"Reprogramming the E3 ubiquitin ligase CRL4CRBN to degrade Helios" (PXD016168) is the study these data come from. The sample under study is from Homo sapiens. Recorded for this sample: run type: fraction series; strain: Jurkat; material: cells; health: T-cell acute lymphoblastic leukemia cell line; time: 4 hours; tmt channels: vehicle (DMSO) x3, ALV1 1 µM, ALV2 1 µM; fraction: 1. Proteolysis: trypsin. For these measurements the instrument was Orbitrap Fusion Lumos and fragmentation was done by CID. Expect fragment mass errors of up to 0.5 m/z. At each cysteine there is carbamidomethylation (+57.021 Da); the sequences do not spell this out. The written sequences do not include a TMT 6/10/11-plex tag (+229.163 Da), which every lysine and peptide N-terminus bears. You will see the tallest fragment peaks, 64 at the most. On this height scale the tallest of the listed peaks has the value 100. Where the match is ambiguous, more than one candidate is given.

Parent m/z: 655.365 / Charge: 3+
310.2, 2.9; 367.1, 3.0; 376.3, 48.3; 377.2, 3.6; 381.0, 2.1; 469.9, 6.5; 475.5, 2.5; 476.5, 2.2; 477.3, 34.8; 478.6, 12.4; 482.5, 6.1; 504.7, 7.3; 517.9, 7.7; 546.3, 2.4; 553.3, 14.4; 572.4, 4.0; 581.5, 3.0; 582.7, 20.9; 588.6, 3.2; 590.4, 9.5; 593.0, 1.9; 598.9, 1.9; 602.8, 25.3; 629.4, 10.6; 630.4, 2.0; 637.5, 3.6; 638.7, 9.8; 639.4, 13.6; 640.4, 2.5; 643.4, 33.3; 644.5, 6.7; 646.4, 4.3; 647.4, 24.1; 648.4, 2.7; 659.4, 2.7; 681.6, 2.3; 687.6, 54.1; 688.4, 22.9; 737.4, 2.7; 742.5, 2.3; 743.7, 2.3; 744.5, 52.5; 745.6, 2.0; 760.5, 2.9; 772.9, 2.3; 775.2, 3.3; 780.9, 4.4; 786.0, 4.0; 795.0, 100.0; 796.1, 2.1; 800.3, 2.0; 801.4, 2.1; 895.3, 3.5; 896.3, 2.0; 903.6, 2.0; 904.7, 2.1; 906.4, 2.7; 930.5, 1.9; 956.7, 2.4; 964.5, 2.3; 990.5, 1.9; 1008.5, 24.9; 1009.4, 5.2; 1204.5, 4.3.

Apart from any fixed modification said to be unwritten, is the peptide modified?
Nope.

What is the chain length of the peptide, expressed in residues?
The peptide has 14 residues.

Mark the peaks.
376.3 y1 +K | 477.3 y2 +T | 590.4 y3 +L | 647.4 y4 +G | 760.5 y5 +L | 956.7 y7 +PV | 478.6 y7^2 | 895.3 b6 | 1008.5 b7 +L | 504.7 b7^2 | 553.3 b8^2 +P | 1204.5 b9 +V | 602.8 b9^2 | 659.4 b10^2 +L | 687.6 b11^2 +G | 795.0 b13^2 +LT | 572.4 y3-H2O | 629.4 y4-H2O | 742.5 y5-H2O | 546.3 b3-H2O | 744.5 y12^2 or b12^2 | 377.2 y1 13C | 630.4 y4-H2O 13C | 896.3 b6 13C | 1009.4 b7 13C

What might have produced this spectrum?
SCSSDELPVLGLTK
Estimated confidence: very strong, 99%

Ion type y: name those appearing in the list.
y1, y2, y3, y4, y5 and y7.

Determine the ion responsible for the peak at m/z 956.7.
The ion y7 accounts for m/z 956.7: the last 7 residues (PVLGLTK), charge 1+.

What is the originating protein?
Galectin-3-binding protein (LGALS3BP, Q08380), residues 495 to 508.